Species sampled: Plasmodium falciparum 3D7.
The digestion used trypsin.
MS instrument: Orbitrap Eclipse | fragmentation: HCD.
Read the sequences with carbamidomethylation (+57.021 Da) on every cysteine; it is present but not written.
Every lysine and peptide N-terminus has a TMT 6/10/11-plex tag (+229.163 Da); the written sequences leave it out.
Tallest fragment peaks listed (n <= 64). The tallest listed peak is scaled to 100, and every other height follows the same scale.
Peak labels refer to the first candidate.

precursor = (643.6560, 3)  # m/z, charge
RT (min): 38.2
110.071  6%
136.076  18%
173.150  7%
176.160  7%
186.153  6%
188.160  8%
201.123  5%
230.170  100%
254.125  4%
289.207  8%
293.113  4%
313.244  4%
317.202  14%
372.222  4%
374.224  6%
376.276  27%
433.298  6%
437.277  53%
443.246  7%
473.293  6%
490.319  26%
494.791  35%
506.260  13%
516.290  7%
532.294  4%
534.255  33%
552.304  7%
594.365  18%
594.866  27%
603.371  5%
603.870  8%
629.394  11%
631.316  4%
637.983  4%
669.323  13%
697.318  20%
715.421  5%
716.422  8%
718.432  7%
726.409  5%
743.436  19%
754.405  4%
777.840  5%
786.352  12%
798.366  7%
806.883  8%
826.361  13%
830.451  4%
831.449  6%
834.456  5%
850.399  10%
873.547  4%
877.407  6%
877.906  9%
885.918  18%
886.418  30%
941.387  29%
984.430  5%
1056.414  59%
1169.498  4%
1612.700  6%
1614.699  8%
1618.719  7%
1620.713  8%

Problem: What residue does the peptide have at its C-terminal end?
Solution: Lysine, i.e. K.

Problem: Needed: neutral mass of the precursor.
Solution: In daltons, 1927.946, from (m/z − 1.00728) × 3.

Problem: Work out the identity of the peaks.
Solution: y1 376.276; y2 490.319; y5 873.547; y5++ 437.277; y6++ 494.791; y7++ 552.304; y11++ 806.883; b1 317.202; b2 374.224; b3 534.255; b4 697.318; b5 826.361; b6 941.387; b7 1056.414; b8 1169.498; y2-NH3 473.293; y3-NH3 629.394; y4-NH3 743.436; y4-NH3++ 372.222; y11-NH3++ 798.366; a1 289.207; a3 506.260; a4 669.323; parent-NH3+++ 637.983; internal YE 293.113; imm(Y) 136.076; whole tag 230.170

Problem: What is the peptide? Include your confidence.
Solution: SGCYEDDINRNK (confident)

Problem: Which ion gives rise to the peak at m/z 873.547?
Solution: The annotation at m/z 873.547 is y5, which stands for the last 5 residues (INRNK), charge 1+.